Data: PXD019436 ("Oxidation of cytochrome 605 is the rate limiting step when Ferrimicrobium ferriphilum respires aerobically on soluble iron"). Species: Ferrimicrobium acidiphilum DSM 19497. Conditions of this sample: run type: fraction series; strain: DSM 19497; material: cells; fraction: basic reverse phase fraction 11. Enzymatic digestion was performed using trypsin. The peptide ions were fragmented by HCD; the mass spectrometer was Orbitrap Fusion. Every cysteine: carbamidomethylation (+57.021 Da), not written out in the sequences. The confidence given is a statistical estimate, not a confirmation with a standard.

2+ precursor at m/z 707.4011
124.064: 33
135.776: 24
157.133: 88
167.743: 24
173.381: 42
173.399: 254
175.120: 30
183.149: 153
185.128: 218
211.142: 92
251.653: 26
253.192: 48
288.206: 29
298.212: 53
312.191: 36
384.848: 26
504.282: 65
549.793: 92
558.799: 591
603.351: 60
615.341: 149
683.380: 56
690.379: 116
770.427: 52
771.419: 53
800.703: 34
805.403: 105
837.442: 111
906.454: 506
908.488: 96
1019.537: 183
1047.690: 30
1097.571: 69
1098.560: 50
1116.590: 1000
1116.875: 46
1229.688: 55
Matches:
#1 ALLPITDSVLSER, 99%
PTMs: none | Precursor mass error: +0.1 ppm | Intensity explained: 78% | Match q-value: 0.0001 | Protein match: HTH-type transcriptional regulator YodB (yodB, A0A0D8FR09) | Protein positions: 49-61 | Measured neutral mass: 1412.788 Da
Peak identities: {"y10": 1116.590, "y10²⁺": 558.799, "y8": 906.454, "b2": 185.128, "y9": 1019.537, "LP-CO internal": 183.149, "y11²⁺": 615.341, "y6": 690.379, "y7": 805.403, "LP internal": 211.142, "y10-H2O²⁺": 549.793, "a2": 157.133, "y4": 504.282, "y5": 603.351, "y11": 1229.688, "b3": 298.212, "y10-H2O": 1098.560, "PIT internal": 312.191, "y1": 175.120}